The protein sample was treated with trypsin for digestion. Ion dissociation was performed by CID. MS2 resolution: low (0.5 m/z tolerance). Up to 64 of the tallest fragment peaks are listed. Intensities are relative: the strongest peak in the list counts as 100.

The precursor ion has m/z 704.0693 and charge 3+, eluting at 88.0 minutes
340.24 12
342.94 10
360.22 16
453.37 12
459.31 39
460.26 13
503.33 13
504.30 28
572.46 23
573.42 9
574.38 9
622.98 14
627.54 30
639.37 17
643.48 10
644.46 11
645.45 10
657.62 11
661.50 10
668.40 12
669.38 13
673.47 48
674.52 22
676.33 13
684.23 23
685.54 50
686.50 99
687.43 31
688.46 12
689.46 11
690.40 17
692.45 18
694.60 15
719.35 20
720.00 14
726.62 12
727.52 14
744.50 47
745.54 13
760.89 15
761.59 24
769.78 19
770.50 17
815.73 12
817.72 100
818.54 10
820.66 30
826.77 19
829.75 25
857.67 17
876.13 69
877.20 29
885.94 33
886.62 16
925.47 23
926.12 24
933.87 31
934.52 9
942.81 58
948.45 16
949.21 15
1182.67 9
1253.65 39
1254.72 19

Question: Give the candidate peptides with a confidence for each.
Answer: LLIIAEDVEGEALATLVVNK (0.99)

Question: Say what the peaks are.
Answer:
340.24 → b(3)
360.22 → y(3)
453.37 → b(4)
459.31 → y(4)
460.26 → y(4) M+1
572.46 → y(5)
573.42 → y(5) M+1
627.54 → b(12)++
673.47 → y(6)
674.52 → y(6) M+1
684.23 → b(13)++
719.35 → b(14)++
744.50 → y(7)
745.54 → y(7) M+1
817.72 → b(16)-H2O++
826.77 → b(16)++
829.75 → y(16)++
857.67 → y(8)
876.13 → b(17)++
885.94 → y(17)++
925.47 → b(18)++
942.81 → y(18)++
1182.67 → b(11)
1253.65 → b(12)
1254.72 → b(12) M+1

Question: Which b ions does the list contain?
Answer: b3, b4, b11, b12, b13, b14, b16, b17 and b18.

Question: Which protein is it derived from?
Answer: Chaperonin GroEL (groEL, G0VPW5, Megasphaera elsdenii), residues 245 to 264.

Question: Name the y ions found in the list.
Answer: y3, y4, y5, y6, y7, y8, y16, y17 and y18.

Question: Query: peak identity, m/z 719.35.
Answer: The peak at m/z 719.35 belongs to b(14)++, i.e. the first 14 residues (LLIIAEDVEGEALA), charge 2+.